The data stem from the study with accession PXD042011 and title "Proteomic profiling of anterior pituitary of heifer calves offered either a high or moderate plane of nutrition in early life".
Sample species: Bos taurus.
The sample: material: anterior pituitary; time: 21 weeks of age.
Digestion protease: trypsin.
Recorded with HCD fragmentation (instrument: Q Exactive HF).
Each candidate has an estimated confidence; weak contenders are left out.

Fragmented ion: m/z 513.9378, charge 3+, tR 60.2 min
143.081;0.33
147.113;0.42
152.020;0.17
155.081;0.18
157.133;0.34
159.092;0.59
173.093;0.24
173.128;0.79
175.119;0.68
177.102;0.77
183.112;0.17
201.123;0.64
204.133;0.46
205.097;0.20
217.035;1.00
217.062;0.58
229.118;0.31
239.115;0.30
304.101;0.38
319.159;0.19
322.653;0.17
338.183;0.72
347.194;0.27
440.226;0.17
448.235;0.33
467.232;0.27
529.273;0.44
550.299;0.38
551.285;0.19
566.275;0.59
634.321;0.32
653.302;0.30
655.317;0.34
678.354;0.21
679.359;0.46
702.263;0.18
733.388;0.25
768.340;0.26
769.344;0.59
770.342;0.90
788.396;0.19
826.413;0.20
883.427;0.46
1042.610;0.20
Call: THVPMLQVWTAEK
Est. probability: 0.99
Calculated mass: 1538.7915 Da | Precursor mass error: +0.0 ppm | Bonds covered: 9 of 12 | Protein match: Nuclear cap binding protein subunit 1 (NCBP1, A0AAA9RYB6) | Taxon: Bos taurus
Peak annotations: 147.113 (y1), 159.092 (W immonium), 239.115 (b2), 338.183 (b3), 347.194 (y3), 448.235 (y4), 566.275 (b5), 634.321 (y5), 679.359 (b6), 733.388 (y6)